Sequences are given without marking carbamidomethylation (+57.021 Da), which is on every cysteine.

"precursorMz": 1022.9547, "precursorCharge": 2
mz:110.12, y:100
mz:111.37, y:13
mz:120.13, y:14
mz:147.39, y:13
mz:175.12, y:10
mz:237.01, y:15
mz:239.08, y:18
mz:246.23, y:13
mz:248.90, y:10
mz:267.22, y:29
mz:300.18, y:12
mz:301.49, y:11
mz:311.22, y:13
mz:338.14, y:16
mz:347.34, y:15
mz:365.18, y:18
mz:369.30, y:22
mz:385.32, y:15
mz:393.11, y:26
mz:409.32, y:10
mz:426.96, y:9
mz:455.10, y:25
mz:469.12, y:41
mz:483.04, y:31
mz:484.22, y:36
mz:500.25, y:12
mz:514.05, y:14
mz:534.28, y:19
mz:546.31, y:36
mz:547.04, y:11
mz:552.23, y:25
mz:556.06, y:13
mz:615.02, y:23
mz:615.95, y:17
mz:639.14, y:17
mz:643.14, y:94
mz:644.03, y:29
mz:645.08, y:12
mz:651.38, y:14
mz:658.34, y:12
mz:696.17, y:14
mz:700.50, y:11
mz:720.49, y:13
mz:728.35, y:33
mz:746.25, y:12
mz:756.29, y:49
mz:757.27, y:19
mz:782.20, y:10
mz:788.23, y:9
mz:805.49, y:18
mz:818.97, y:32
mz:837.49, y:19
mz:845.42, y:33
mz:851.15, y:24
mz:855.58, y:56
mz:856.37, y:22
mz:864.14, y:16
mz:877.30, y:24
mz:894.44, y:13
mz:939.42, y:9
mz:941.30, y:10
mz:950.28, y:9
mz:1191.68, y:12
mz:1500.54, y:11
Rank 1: SEEHCIVTEDGNQHVYK
Chance of being right: 0.99
Molecular formula: C85H129N25O32S | Calculated mass: 2043.8956 Da | Mass error: -0.4 ppm | Intensity explained: 37% | Bonds covered: 6 of 16
Labelled peaks: 110.12 [imm. H] | 409.32 [y3] | 455.10 [a4] | 483.04 [b4] | 546.31 [y4] | 643.14 [b5] | 644.03 [b5+i] | 728.35 [a6] | 756.29 [b6] | 757.27 [b6+i] | 818.97 [b14^2] | 837.49 [b7-18] | 845.42 [y7]

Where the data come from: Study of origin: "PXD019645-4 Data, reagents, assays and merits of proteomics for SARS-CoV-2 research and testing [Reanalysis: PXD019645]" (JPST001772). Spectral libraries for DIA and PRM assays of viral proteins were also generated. The protease used was trypsin. The mass spectrometer used for acquisition was Orbitrap Fusion Lumos. MS2 resolution: low (0.5 m/z tolerance).